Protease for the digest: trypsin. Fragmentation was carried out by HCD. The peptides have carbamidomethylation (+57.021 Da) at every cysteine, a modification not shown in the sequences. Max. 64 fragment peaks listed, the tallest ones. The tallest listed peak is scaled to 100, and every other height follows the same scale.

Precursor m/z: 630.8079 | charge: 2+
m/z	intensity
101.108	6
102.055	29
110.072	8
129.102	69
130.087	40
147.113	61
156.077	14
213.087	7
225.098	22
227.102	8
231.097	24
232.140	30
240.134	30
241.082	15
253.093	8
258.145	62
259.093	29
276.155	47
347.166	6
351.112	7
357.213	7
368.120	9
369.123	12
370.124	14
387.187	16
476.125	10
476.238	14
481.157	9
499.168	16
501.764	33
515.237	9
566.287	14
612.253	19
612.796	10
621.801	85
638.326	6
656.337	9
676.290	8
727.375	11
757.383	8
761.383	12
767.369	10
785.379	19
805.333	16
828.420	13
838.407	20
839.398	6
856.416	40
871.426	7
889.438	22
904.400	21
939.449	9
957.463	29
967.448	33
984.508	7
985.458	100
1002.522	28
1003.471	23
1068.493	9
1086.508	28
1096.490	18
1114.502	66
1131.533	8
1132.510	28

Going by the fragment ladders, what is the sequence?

The neutral mass is 1259.601 Da for the 2+ precursor at m/z 630.8079.

y-ion ladder, read starting at the C-terminus, from H2O plus a proton (19.018):
y1 147.113: +128.095 = K
y2 276.155: +129.042 = E
y4 476.238: +200.083 = maybe A + E; order not shown
y6 761.383: +285.145 = maybe E + R, or V + W; order not shown
y7 889.438: +128.055 = Q
y8 1002.522: +113.084 = L/I
How far from the last y ion to MH+? 258.09 = possibly E + E

In the b series, reading runs from the N-terminus and begins at a proton (1.007):
b2 259.093: +258.086 = possibly E + E
b 656.337: +397.244 = a gap that this step does not resolve
b 785.379: +129.042 = E
b 856.416: +71.037 = A
b 985.458: +129.042 = E
b 1114.502: +129.044 = E
Gap from the last b ion to MH+ - H2O: 128.10 = K

b 656.337 plus y 761.383 differs from the neutral mass plus two protons by 156.10 = R

Result: <258.086>LQREAEEK, incomplete where a mass is shown. Mass does not tell L from I, so L stands for either.

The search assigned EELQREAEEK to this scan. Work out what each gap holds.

Gap 258.086 -> EE (258.085)
Total: 1259.599 Da calculated, 1259.601 Da from the precursor.

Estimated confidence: very high, 99%
Assignments:
101.11	K immonium
102.06	a1
129.10	y1-H2O
130.09	y1-NH3
147.11	y1
231.10	a2
241.08	b2-H2O
258.15	y2-H2O
259.09	b2
276.16	y2
387.19	y3-H2O
476.24	y4
501.76	y8^2+
566.29	y9^2+
621.80	precursor-H2O^2+
638.33	b5-H2O
656.34	b5
757.38	a6
761.38	y6
767.37	b6-H2O
785.38	b6
828.42	a7
838.41	b7-H2O
839.40	b7-NH3
856.42	b7
871.43	y7-H2O
889.44	y7
957.46	a8
967.45	b8-H2O
984.51	y8-H2O
985.46	b8
1002.52	y8
1086.51	a9
1096.49	b9-H2O
1114.50	b9